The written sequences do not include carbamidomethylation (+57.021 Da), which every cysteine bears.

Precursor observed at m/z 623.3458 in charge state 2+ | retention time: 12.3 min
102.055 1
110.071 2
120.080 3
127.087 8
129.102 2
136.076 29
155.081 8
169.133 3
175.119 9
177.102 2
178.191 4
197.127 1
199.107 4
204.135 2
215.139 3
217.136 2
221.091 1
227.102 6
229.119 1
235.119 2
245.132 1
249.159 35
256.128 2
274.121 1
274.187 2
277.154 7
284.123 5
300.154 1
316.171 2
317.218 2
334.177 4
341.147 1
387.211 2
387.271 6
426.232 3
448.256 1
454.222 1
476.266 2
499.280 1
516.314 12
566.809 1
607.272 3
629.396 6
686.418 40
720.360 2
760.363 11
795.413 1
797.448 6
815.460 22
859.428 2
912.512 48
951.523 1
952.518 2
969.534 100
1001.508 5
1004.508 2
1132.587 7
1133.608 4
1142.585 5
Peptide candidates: {"LYGPEGLELVR": "confident"}
PTMs: none; Chemical formula: C57H92N14O17; Precursor mass error: +0.4 ppm; Share of listed intensity explained: 82%; Measured neutral mass: 1244.677 Da; Order not fixed by the main ion series: none
Assigned peaks: 102.06 -> imm. E | 127.09 -> int(GP-CO) | 136.08 -> imm. Y | 155.08 -> int(GP) | 175.12 -> y1 | 199.11 -> int(PE-CO) | 221.09 -> int(YG) | 227.10 -> int(PE) | 249.16 -> a2 | 274.19 -> y2 | 277.15 -> b2 | 284.12 -> int(GPE) | 300.15 -> int(EGL) | 334.18 -> b3 | 341.15 -> int(GPEG) | 387.27 -> y3 | 476.27 -> y9-H2O 2+ | 516.31 -> y4 | 629.40 -> y5 | 686.42 -> y6 | 797.45 -> y7-H2O | 815.46 -> y7 | 912.51 -> y8 | 951.52 -> y9-H2O | 969.53 -> y9 | 1132.59 -> y10

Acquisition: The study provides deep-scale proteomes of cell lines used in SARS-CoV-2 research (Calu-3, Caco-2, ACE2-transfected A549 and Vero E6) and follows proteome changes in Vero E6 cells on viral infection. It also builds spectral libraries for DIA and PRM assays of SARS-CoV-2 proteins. Protease used: trypsin. The experiment used Orbitrap Fusion Lumos as its mass spectrometer.